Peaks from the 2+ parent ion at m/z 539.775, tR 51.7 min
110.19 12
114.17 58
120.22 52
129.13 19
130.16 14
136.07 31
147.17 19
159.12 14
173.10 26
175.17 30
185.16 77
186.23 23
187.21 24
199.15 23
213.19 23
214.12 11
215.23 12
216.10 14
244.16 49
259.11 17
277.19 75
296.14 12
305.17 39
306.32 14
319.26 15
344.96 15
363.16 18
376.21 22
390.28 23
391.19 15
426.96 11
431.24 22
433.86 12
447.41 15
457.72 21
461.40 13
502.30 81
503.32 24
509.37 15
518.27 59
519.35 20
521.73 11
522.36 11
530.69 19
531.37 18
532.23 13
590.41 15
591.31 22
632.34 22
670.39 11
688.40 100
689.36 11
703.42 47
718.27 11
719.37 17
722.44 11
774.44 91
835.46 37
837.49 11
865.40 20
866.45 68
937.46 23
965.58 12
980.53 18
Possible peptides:
  [+42.0106]-VYAAIEAGDK (confidence 0.80)
Observed mass: 1077.535 Da
Labelled peaks: 114.17 [a1], 129.13 [y1-H2O], 136.07 [imm(Y)], 147.17 [y1], 244.16 [y2-H2O], 277.19 [a2], 305.17 [b2], 319.26 [y3], 376.21 [b3], 390.28 [y4], 530.69 [p-H2O 2+], 632.34 [y6], 703.42 [y7], 774.44 [y8], 937.46 [y9]

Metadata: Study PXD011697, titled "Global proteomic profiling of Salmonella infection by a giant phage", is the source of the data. Species sampled: Salmonella phage SPN3US. Recorded for this sample: material: cells; medium: M9CA medium with glucose. Digestion of the proteins employed trypsin. Instrument used: Orbitrap Fusion Lumos. Low-resolution MS/MS; allow 0.5 m/z on fragment masses.